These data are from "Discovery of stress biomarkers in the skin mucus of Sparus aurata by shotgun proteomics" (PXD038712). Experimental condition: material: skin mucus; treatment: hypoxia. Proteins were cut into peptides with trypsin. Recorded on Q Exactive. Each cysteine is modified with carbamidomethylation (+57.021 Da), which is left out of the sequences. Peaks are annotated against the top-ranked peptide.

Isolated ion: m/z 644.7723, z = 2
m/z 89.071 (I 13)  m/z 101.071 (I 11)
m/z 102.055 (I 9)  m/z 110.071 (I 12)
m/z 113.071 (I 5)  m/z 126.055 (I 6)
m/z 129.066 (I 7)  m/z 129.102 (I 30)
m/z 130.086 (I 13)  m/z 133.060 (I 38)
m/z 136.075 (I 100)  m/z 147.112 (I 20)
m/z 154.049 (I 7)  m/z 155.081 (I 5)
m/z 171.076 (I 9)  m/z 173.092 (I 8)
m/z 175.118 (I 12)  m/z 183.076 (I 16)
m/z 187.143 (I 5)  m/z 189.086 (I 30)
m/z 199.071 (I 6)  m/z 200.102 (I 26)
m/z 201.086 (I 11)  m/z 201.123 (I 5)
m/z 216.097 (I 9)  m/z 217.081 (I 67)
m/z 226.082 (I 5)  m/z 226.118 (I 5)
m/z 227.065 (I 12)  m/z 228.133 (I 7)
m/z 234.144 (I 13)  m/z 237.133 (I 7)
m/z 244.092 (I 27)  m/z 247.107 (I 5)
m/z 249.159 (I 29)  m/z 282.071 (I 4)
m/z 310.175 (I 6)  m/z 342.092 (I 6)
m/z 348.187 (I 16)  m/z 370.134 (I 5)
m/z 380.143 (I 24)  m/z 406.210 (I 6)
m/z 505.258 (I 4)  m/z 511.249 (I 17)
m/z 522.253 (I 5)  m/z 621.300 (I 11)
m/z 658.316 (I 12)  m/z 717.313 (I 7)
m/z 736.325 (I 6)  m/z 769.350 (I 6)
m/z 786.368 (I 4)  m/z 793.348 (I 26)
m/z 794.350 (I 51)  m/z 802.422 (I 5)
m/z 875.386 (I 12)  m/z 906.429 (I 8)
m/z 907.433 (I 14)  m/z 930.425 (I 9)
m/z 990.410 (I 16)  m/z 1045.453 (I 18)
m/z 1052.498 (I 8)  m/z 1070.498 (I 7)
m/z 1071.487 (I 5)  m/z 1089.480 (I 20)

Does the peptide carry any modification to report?
No, none.

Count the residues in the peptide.
A total of 11 residues.

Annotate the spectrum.
147.11 is y1; 234.14 is y2; 348.19 is y3; 511.25 is y4; 658.32 is y5; 786.37 is y6; 930.43 is y8; 1045.45 is y9; 244.09 is b2; 129.10 is y1-H2O; 130.09 is y1-NH3; 769.35 is y6-NH3; 226.08 is b2-H2O; 227.07 is b2-NH3; 342.09 is b3-NH3; 216.10 is a2; 101.07 is imm Q; 136.08 is imm Y

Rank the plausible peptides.
* DQDGSQFYNSK [highly likely, 90%]
Probable co-eluting peptide: SEYIGDGSACVK (2+), giving 217.08 is b2; 380.14 is b3; 406.21 is y3; 621.30 is y6; 736.33 is y7; 793.35 is y8; 906.43 is y9